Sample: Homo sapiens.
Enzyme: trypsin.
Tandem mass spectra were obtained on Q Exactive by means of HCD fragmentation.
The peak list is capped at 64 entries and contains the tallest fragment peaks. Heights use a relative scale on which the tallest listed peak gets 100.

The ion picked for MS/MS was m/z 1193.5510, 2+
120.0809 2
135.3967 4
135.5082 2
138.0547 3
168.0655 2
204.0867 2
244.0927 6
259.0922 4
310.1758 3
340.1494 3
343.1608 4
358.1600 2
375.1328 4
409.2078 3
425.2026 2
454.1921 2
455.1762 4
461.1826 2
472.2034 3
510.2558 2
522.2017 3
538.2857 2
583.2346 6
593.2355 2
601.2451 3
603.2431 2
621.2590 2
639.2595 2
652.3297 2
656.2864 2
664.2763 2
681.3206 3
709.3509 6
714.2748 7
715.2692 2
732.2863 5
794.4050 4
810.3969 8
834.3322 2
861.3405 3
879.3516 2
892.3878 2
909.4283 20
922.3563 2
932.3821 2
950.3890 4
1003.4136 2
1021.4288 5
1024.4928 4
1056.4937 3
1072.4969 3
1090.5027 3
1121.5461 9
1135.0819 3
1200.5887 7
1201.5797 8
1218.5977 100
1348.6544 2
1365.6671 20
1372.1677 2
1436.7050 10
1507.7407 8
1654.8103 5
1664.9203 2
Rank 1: EEVDQMFAAFPPDVTGNLDYK, 0.99
Modifications: none
Elemental formula: C107H156N24O36S
Calculated mass: 2385.0835 Da
Precursor mass error: +1.7 ppm
Share of listed intensity explained: 77%
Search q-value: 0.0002
Protein match: Myosin regulatory light chain 2, ventricular/cardiac muscle isoform (MYL2, P10916)
Taxon: Homo sapiens
Residues whose order the peaks leave open: D4-Q5, D13-V14, Y20-K21
Labelled peaks: y11 (1218.60), y12 (1365.67), y13 (1436.71), y10 (1121.55), y7 (810.40), y11-NH3 (1201.58), y14 (1507.74), y11-H2O (1200.59), b6-H2O (714.27), y6 (709.35), b5-H2O (583.23), internal DQ (244.09), b6 (732.29), b9 (1021.43), y15 (1654.81), y9 (1024.49), b2 (259.09), internal VDQ (343.16), b8 (950.39), internal DQM (375.13), b4-H2O (455.18), y2 (310.18), internal PPDV (409.21), b5 (601.25), b7-H2O (861.34), internal EVDQ (472.20), b3-H2O (340.15), internal DQMF (522.20), y3 (425.20), b3 (358.16), b7 (879.35), internal PPDVT (510.26), b8-H2O (932.38), b9-H2O (1003.41), y5 (652.33), F immonium (120.08), y4 (538.29)